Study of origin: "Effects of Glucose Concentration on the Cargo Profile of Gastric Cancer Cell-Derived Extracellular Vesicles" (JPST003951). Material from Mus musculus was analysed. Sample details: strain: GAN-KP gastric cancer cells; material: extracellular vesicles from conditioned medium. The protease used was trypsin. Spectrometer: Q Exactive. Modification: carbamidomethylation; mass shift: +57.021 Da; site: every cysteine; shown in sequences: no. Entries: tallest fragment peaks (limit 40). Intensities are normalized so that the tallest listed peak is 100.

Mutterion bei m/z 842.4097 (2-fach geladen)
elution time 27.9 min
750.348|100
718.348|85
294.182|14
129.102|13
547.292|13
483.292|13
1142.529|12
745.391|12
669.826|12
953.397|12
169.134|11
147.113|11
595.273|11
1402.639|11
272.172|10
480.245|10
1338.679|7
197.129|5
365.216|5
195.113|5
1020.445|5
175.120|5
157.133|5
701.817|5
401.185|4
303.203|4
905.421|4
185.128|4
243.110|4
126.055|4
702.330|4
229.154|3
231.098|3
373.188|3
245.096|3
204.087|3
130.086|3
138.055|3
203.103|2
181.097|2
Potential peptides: {"ALPPVADDCPTPM[+15.9949]GVK": "confident"}
Molecular formula: C72H118N18O24S2
Monoisotopic mass: 1682.8008 Da
Precursor error: +2.4 ppm
Cleavages seen: 8 of 15
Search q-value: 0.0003
From protein: Prostaglandin G/H synthase 2 (Ptgs2, Q05769)
Protein positions: 137-152
Species: Mus musculus
Peak annotations:
ion	m/z
y1-H2O	129.102
y1-NH3	130.086
y1	147.113
a2	157.133
int(PV-CO)	169.134
b2	185.128
int(PP)	195.113
int(PV)	197.129
y2-NH3	229.154
int(PM[+15.9949])	245.096
int(PPV)	294.182
y3	303.203
int(PPVA)	365.216
int(PM[+15.9949]GV)	401.185
int(PPVAD)	480.245
y5-CH4SO	483.292
y5	547.292
int(PPVADD)	595.273
y13-CH4SO²⁺	669.826
y13²⁺	701.817
y14-CH4SO²⁺	718.348
y7	745.391
y14²⁺	750.348
y8	905.421
y9	1020.445
y13	1402.639